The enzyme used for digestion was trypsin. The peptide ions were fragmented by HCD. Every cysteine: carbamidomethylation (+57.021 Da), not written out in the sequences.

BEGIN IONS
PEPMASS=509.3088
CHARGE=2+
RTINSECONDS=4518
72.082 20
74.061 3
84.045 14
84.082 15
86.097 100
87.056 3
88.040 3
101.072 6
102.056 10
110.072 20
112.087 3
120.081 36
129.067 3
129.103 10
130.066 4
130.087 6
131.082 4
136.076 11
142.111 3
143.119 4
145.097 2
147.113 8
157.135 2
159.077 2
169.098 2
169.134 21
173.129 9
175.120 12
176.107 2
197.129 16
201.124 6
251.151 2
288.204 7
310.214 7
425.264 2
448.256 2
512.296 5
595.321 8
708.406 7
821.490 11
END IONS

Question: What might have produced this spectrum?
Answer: PVLIFVSSR - 99%

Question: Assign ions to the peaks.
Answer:
72.082 imm V
86.097 imm L/I
112.087 imm R-NH3
120.081 imm F
169.134 a2
175.120 y1
197.129 b2
310.214 b3
448.256 y4
595.321 y5
708.406 y6
821.490 y7

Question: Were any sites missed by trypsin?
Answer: No site was missed.

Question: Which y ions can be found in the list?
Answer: y1, y4, y5, y6 and y7.